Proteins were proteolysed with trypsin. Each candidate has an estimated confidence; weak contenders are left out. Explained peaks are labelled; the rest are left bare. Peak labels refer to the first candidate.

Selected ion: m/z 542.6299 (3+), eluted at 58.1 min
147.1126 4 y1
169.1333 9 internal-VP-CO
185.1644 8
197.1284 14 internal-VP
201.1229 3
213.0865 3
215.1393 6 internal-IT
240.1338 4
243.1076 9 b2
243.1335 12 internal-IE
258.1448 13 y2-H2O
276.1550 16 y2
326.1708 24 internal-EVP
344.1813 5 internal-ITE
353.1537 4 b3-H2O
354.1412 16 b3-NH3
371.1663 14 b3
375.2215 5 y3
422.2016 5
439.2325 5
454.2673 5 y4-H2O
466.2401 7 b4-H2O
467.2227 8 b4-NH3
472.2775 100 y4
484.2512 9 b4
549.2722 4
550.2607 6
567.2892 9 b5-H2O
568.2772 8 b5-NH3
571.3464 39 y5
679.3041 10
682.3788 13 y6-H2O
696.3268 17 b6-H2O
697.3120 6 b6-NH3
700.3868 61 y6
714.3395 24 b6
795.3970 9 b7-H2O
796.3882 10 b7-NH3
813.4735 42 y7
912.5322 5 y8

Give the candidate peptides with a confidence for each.
QNQITEVIEVPVEK [99%]

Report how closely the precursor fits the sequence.
The error is +0.4 ppm relative to the theoretical m/z of 542.6297.

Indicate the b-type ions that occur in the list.
b2, b3, b4 and b6.

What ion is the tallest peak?
m/z: 472.2775 | Ion: y4 | Description: the last 4 residues (PVEK), charge 1+